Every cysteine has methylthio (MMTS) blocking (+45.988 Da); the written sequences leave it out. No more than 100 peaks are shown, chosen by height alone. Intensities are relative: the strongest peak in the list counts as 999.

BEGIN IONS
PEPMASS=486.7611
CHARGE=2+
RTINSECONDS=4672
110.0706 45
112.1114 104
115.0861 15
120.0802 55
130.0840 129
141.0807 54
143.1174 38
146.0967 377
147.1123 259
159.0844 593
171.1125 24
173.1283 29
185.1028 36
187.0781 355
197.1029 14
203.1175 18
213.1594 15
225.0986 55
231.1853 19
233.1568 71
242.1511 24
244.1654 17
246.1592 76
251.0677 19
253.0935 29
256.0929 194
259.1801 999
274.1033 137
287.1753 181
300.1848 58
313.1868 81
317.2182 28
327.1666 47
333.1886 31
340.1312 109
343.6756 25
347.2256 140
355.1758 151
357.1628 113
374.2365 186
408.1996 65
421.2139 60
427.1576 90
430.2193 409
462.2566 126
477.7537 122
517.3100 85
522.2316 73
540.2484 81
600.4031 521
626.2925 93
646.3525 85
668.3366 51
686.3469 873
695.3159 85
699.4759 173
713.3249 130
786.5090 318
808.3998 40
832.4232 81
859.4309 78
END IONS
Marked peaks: -
Best hit: no confident match

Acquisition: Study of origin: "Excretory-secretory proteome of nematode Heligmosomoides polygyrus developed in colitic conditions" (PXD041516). The specimen is from Heligmosomoides polygyrus bakeri. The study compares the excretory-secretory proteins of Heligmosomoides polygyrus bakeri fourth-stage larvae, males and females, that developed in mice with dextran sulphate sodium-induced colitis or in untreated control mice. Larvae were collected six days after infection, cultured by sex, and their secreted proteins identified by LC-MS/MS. Sample details: material: excretory-secretory products; time: L4 stage (6 days post infection). Proteins were digested with trypsin. Source instrument: LTQ Orbitrap Elite.